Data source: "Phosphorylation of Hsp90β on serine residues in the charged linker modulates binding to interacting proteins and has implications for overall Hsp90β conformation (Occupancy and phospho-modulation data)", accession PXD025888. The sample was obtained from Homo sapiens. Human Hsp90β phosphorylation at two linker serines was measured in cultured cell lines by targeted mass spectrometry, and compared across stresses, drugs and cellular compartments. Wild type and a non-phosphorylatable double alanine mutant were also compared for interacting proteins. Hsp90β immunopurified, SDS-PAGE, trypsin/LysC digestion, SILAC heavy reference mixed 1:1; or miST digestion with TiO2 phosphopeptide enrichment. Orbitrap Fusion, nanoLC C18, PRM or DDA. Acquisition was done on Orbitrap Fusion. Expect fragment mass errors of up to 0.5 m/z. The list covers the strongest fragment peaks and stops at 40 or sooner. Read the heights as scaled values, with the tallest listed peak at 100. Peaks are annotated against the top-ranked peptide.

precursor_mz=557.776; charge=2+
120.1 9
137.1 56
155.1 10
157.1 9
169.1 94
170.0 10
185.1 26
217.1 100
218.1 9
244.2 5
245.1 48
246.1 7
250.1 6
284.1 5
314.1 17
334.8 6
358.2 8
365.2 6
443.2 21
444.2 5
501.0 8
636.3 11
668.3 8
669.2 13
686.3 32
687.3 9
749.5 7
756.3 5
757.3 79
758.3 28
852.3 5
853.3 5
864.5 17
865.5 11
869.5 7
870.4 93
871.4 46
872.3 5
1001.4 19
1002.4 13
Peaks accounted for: 185.1 = y1, 217.1 = a2, 245.1 = b2, 314.1 = y2, 334.8 = y5-H2O(2+), 358.2 = b3, 443.2 = y3, 444.2 = y3 isotope, 668.3 = y5-H2O, 669.2 = y5-NH3, 686.3 = y5, 687.3 = y5 isotope, 757.3 = y6, 758.3 = y6 isotope, 852.3 = y7-H2O, 853.3 = y7-NH3, 870.4 = y7, 871.4 = y7 isotope, 1001.4 = y8, 1002.4 = y8 isotope
Assignment: LMLAQDEER(+10)
Probability correct: 99%
Other possibilities: none close
Modifications: a heavy SILAC label on R9; Elemental formula: C39[13C]6H77N9[15N]4O17S; Monoisotopic mass: 1113.5364 Da; Matched intensity: 66%